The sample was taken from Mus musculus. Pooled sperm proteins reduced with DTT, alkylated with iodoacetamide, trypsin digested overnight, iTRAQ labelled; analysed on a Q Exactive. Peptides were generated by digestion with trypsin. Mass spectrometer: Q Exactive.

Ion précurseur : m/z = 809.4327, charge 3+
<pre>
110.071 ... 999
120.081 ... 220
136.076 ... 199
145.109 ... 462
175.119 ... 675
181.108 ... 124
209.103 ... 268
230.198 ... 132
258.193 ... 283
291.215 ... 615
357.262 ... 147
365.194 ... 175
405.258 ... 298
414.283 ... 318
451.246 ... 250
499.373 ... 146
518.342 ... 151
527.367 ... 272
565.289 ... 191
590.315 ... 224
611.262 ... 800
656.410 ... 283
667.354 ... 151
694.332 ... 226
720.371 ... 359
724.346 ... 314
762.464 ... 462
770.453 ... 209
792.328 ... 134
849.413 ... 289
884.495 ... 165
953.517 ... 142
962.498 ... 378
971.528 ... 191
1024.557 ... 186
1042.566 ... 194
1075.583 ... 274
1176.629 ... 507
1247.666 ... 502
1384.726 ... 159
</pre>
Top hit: (+144.10)-LVGLENNSAHATLIESVLMDR
Estimated confidence: near certain
Molecular formula: C101[13C]3H176N29[15N]O34S
Cleavages seen: 16 of 20
Protein match: Calicin (Ccin, Q8CDE2)
Location: 240-260
Explained peaks:
- y1 +R, 175.119
- y6, 720.371
- y7 +E, 849.413
- y8 +I, 962.498
- y9 +L, 1075.583
- y10 +T, 1176.629
- y11 +A, 1247.666
- y12 +H, 1384.726
- b1 +(+144.10)-L, 258.193
- b2 +V, 357.262
- b3 +G, 414.283
- b4 +L, 527.367
- b5 +E, 656.410
- b6 +N, 770.453
- b7 +N, 884.495
- b8 +S, 971.528
- b9 +A, 1042.566
- b10(2+) +H, 590.315
- b8-18, 953.517
- b9-18, 1024.557
- b12-18(2+), 667.354
- a1, 230.198
- a4, 499.373
- int(AH-28), 181.108
- int(AH), 209.103
- H immonium, 110.071
- whole tag, 145.109